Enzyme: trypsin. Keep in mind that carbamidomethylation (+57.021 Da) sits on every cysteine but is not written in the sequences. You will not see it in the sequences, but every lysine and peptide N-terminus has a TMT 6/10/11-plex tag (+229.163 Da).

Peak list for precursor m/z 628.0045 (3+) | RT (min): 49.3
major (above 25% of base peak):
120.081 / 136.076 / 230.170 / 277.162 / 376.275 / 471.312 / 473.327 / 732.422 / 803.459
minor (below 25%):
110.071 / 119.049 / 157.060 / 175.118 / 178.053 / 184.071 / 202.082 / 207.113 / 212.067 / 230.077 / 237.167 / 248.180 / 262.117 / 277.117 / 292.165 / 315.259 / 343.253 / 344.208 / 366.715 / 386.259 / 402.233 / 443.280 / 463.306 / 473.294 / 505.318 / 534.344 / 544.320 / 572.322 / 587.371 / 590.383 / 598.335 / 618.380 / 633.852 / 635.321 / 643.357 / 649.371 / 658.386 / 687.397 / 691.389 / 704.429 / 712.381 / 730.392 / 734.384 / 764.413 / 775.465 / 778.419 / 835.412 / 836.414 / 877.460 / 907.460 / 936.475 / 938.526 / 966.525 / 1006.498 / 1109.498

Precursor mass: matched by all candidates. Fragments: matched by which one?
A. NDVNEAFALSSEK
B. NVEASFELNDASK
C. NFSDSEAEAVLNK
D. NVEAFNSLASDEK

Answer: B, NVEASFELNDASK.

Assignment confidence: 99%
Fragment matches:
376.275,y1 +K
463.306,y2 +S
534.344,y3 +A
649.371,y4 +D
344.208,b1 +N
443.280,b2 +V
572.322,b3 +E
643.357,b4 +A
730.392,b5 +S
877.460,b6 +F
1006.498,b7 +E
712.381,b5-H2O
120.081,imm. F
230.170,cleaved tag